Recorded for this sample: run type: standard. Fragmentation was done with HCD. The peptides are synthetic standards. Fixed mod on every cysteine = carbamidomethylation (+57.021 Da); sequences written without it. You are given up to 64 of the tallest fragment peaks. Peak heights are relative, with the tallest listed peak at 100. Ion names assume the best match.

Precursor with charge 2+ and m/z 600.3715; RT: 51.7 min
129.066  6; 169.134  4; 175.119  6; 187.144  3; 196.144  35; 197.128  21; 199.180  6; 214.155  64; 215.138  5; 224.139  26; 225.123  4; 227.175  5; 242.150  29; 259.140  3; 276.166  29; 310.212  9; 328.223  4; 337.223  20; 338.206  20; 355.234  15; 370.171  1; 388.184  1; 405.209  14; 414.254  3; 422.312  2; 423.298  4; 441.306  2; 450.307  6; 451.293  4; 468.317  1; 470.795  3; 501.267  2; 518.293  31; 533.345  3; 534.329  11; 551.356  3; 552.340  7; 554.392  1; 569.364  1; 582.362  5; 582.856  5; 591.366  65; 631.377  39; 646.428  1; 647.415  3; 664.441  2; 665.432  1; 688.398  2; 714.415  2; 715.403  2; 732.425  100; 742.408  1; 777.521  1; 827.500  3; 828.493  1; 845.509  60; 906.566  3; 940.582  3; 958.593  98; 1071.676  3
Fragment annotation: y1 (175.119) | y2 (276.166) | y3 (405.209) | y4 (518.293) | y5 (631.377) | y6 (732.425) | y7 (845.509) | y8 (958.593) | y9 (1071.676) | b2 (242.150) | b3 (355.234) | b4 (468.317) | b5 (569.364) | y2-NH3 (259.140) | y3-NH3 (388.184) | y4-NH3 (501.267) | y6-H2O (714.415) | y6-NH3 (715.403) | y7-H2O (827.500) | y7-H2O++ (414.254) | y8-H2O (940.582) | y8-H2O++ (470.795) | b2-H2O (224.139) | b2-NH3 (225.123) | b3-H2O (337.223) | b3-NH3 (338.206) | b4-H2O (450.307) | b4-NH3 (451.293) | b5-H2O (551.356) | b5-NH3 (552.340) | b6-H2O (664.441) | b7-H2O (777.521) | b8-H2O (906.566) | a2 (214.155) | p-H2O++ (591.366) | int(LT-CO) (187.144) | int(LT-H2O) (197.128) | int(IL-CO) (199.180) | int(LT) (215.138) | int(IL) (227.175) | int(LLT-H2O) (310.212) | int(LLT) (328.223) | int(ILLT) (441.306)
Best match: QILLTLLETR 99%
Modifications: none; Molecular formula: C54H98N14O16; Intensity explained: 89%; Measured neutral mass: 1198.728 Da; Order not fixed by the main ion series: none